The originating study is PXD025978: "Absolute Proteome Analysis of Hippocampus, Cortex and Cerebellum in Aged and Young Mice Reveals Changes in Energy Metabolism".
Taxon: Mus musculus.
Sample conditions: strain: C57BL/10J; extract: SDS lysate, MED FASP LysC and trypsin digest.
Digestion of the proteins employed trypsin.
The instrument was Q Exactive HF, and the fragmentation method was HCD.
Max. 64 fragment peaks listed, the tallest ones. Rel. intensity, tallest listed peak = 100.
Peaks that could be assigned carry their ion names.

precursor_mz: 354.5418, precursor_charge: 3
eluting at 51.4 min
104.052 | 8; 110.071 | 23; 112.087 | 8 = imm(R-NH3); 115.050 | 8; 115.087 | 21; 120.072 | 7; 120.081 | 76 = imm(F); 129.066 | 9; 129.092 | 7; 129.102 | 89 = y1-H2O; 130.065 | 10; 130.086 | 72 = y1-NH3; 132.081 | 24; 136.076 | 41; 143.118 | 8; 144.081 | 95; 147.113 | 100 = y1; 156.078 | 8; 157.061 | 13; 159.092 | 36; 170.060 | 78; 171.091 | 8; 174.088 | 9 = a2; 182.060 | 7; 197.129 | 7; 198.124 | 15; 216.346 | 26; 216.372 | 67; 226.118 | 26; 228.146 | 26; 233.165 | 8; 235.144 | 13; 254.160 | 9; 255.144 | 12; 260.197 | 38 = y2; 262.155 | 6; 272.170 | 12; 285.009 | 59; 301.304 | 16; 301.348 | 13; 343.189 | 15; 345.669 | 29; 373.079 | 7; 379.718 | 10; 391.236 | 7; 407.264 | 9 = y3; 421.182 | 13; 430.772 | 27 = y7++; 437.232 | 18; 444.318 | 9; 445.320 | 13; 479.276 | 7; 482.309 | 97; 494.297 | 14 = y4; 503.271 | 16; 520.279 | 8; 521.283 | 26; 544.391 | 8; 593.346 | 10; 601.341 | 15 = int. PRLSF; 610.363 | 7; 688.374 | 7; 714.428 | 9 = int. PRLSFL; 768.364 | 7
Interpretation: NSPRLSFLK, 0.99
Modifications: none; Molecular formula: C48H80N14O13; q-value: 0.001; From protein: Microtubule-associated protein 9 (Map9, Q3TRR0); Protein positions: 85-93; Taxon: Mus musculus; Observed mass: 1060.604 Da; Residues whose order the peaks leave open: N1-S2, P3-L5